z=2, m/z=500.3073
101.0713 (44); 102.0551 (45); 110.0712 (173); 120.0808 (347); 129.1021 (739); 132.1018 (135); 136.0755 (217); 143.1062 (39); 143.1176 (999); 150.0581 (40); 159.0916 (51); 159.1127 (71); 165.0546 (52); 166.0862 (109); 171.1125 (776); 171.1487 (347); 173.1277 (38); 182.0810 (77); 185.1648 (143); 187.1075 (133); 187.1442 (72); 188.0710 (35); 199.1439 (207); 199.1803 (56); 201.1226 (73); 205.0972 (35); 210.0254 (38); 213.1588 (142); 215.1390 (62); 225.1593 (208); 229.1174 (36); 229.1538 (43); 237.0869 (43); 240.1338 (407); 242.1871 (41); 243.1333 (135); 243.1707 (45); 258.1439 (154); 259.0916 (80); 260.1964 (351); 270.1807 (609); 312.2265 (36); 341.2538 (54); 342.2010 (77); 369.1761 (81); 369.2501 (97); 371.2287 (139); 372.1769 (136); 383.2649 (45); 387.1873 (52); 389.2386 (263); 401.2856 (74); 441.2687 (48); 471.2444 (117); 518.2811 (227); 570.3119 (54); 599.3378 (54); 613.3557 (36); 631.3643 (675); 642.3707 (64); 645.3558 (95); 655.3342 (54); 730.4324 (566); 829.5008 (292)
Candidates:
  GLVVLEEKL (prob. 99%)
Molecular formula: C46H82N10O14 | Theoretical neutral mass: 998.6012 Da | Intensity explained: 70% | Bond coverage: 7 of 8 | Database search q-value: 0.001 | Protein match: Protein bicaudal D homolog 1 (BICD1, Q96G01) | Protein positions: 38-46 | Taxon: Homo sapiens | Precursor neutral mass: 998.600 Da | Order taken from the database: G1-L2
Peaks accounted for: imm. E = 102.0551 | y1 = 132.1018 | a2 = 143.1176 | b2 = 171.1125 | internal VV-CO = 171.1487 | internal LV-CO = 185.1648 | internal VV = 199.1439 | internal LV = 213.1588 | internal LE-CO = 215.1390 | internal EK-H2O = 240.1338 | a3 = 242.1871 | internal LE = 243.1333 | y2-NH3 = 243.1707 | internal EK = 258.1439 | internal EE = 259.0916 | y2 = 260.1964 | b3 = 270.1807 | internal LVV = 312.2265 | a4 = 341.2538 | internal VLE = 342.2010 | internal EEK-H2O = 369.1761 | b4 = 369.2501 | y3-H2O = 371.2287 | internal LEE = 372.1769 | internal EEK = 387.1873 | y3 = 389.2386 | internal VVLE = 441.2687 | internal VLEE = 471.2444 | y4 = 518.2811 | y5-H2O = 613.3557 | y5 = 631.3643 | y6 = 730.4324 | y7 = 829.5008

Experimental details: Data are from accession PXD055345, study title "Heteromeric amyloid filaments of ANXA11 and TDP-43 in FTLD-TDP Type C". Organism(s): Homo sapiens. Sample details: material: prefrontal cortex, sarkosyl-insoluble filament extract; clinical group: FTLD-TDP type C; extract: sarkosyl-insoluble, chymotrypsin digest; fraction: 2. The proteins had been digested by chymotrypsin. Instrument: Q Exactive Plus (fragmentation by HCD).